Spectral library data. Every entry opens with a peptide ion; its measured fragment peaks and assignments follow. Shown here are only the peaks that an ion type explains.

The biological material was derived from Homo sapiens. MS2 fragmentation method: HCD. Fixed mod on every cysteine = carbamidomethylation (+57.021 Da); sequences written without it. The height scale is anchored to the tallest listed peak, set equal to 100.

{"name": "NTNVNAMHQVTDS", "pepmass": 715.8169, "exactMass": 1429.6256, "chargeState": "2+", "mass": [188.103, 199.071, 203.066, 216.097, 217.081, 221.076, 266.123, 304.114, 313.113, 322.124, 330.139, 429.208, 454.186, 686.313, 1002.425, 1010.447, 1101.498, 1109.508, 1215.537], "y": [23.6, 7.9, 7.1, 100.0, 40.6, 20.8, 6.7, 9.0, 8.0, 17.6, 25.6, 21.0, 7.4, 22.2, 33.5, 19.3, 17.9, 8.7, 26.8], "ion": ["a2", "b2-NH3", "y2-H2O", "b2", "internal TD", "y2", "internal HQ", "y3-H2O", "b3-NH3", "y3", "b3", "b4", "internal NAMH", "y6", "y9", "b9", "y10", "b10", "y11"]}
Estimated probability: 0.99